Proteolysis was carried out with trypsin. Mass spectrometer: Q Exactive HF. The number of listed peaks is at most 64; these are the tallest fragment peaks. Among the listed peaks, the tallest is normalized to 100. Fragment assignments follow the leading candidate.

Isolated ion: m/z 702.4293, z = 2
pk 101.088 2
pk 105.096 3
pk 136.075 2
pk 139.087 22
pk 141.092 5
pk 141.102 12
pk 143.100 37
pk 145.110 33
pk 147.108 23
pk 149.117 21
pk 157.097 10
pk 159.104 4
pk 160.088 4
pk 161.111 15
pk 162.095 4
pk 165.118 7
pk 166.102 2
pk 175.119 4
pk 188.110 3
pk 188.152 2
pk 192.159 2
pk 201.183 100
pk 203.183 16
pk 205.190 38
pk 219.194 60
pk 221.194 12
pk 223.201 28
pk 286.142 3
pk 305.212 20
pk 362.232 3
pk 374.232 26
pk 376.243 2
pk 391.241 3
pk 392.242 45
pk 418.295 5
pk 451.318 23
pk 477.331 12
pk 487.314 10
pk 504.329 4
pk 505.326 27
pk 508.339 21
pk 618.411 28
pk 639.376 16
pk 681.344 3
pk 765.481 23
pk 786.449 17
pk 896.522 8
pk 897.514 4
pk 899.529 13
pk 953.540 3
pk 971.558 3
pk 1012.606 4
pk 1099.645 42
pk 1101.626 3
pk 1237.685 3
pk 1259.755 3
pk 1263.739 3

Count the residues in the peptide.
7 residues long.

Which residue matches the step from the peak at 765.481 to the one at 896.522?
That is a gap of 131.041, so it matches methionine (M) (residue mass 131.040).

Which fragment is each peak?
451.318 → y(1)
508.339 → y(2)
639.376 → y(3)
786.449 → y(4)
899.529 → y(5)
1012.606 → y(6)
392.242 → b(1)
505.326 → b(2)
618.411 → b(3)
765.481 → b(4)
896.522 → b(5)
953.540 → b(6)
487.314 → b(2)-H2O
477.331 → a(2)
305.212 → cleaved tag

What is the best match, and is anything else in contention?
[iTRAQ8plex]-SILFMGK[iTRAQ8plex], probability 0.99